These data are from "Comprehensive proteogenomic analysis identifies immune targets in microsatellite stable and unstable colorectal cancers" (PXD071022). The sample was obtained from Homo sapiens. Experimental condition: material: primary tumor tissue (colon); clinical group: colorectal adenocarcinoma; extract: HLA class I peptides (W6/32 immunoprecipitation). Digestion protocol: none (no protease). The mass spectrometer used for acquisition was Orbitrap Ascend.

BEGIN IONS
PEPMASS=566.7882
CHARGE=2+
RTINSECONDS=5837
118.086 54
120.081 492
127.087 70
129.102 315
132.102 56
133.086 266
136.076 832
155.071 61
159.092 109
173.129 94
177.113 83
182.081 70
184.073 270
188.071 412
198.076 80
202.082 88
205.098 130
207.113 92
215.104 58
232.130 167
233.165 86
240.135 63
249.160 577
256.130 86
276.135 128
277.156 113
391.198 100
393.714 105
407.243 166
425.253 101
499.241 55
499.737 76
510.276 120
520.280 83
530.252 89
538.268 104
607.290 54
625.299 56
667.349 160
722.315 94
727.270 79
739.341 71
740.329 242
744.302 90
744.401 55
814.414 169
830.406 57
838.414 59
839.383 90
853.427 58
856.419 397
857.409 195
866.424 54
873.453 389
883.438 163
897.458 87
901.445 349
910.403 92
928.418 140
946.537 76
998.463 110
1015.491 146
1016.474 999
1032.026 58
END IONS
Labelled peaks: {"y1 +V": 118.09, "y2 +N": 232.13, "y7": 856.42, "b2 +YL": 277.16, "b4 +KD": 520.28, "b5 +F": 667.35, "b6 +F": 814.41, "b7 +S": 901.45, "b8 +N": 1015.49, "y2-NH3": 215.10, "y7-H2O": 838.41, "b7-H2O": 883.44, "b8-NH3": 998.46, "b8-H2O(2+)": 499.24, "b8-NH3(2+)": 499.74, "a2": 249.16, "a7": 873.45, "internal-KDF": 391.20, "internal-KDFF": 538.27, "F immonium": 120.08, "Y immonium": 136.08}
Possible sequences:
  YLKDFFSNV - 0.99
Mods: none
Elemental formula: C55H77N11O15
Calculated mass: 1131.5601 Da
Intensity explained: 45%
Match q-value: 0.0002
Order not fixed by the main ion series: Y1-L2, K3-D4